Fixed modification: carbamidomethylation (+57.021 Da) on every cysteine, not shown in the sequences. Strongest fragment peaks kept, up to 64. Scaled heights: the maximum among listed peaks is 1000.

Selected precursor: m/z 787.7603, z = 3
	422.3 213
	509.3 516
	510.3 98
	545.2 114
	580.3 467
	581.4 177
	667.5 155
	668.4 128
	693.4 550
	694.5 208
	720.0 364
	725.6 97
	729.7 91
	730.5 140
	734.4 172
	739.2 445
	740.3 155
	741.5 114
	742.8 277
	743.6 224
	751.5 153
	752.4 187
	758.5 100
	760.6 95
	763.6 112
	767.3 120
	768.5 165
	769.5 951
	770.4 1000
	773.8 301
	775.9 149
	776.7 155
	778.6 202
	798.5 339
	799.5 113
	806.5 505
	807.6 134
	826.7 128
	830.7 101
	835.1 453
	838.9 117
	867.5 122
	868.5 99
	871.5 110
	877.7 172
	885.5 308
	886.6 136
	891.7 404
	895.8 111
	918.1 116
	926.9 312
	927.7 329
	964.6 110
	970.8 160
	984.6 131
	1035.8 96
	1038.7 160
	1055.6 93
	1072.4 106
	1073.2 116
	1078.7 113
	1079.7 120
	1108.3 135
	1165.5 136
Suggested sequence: SVVGNDLLSPTLSNSAILASFGAK
Confidence: confident
Lower-ranked matches: none
Elemental formula: C104H173N27O35 | Share of listed intensity explained: 55% | Order taken from the database: S1-V3, G4-D6, P10-S13, F21-A23
Annotated peaks:
	422.3 213 [y4]
	509.3 516 [y5]
	510.3 98 [y5 iso1]
	545.2 114 [none]
	580.3 467 [y6]
	581.4 177 [y6 iso1]
	667.5 155 [none]
	668.4 128 [none]
	693.4 550 [y7]
	694.5 208 [y7 iso1]
	720.0 364 [none]
	725.6 97 [none]
	729.7 91 [none]
	730.5 140 [none]
	734.4 172 [none]
	739.2 445 [y15 2+]
	740.3 155 [none]
	741.5 114 [none]
	742.8 277 [none]
	743.6 224 [none]
	751.5 153 [none]
	752.4 187 [none]
	758.5 100 [none]
	760.6 95 [none]
	763.6 112 [none]
	767.3 120 [none]
	768.5 165 [none]
	769.5 951 [b16-H2O 2+]
	770.4 1000 [none]
	773.8 301 [none]
	775.9 149 [none]
	776.7 155 [none]
	778.6 202 [b16 2+]
	798.5 339 [b8]
	799.5 113 [b8 iso1]
	806.5 505 [y8]
	807.6 134 [y8 iso1]
	826.7 128 [none]
	830.7 101 [none]
	835.1 453 [b17 2+]
	838.9 117 [none]
	867.5 122 [b9-H2O]
	868.5 99 [none]
	871.5 110 [none]
	877.7 172 [y9]
	885.5 308 [b9]
	886.6 136 [b9 iso1]
	891.7 404 [b18 2+]
	895.8 111 [y18 2+]
	918.1 116 [none]
	926.9 312 [b19 2+]
	927.7 329 [none]
	964.6 110 [y10]
	970.8 160 [b20 2+]
	984.6 131 [none]
	1035.8 96 [none]
	1038.7 160 [y21 2+]
	1055.6 93 [a11]
	1072.4 106 [none]
	1073.2 116 [none]
	1078.7 113 [y11]
	1079.7 120 [none]
	1108.3 135 [b23 2+]
	1165.5 136 [none]

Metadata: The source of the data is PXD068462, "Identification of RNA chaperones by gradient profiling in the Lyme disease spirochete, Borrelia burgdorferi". The sample was prepared from Borreliella burgdorferi. Gradient profiling of Borrelia burgdorferi lysate on a glycerol gradient to find RNA-binding proteins that co-sediment with small RNAs and nascent mRNAs. Proteins in each gradient fraction of one lysate were identified by label-free LC-MS/MS; candidate proteins were then tested for RNA chaperone activity in vitro. Cell lysate separated on 10-40% glycerol gradient into 20 fractions; filter-aided SDS/urea digestion with trypsin, C18 desalting; nanoAcquity BEH C18 nanoLC, LTQ Orbitrap Velos, top-10 data-dependent CID, label-free. Conditions of this sample: run type: fraction series; strain: B31-5A4; material: cell lysate; medium: BSK-II medium; extract: glycerol gradient 10-40% fraction; fraction: fraction 5. The proteins were cleaved with trypsin. Mass spectrometer LTQ Orbitrap Velos, fragmentation CID. MS2 resolution: low (0.5 m/z tolerance).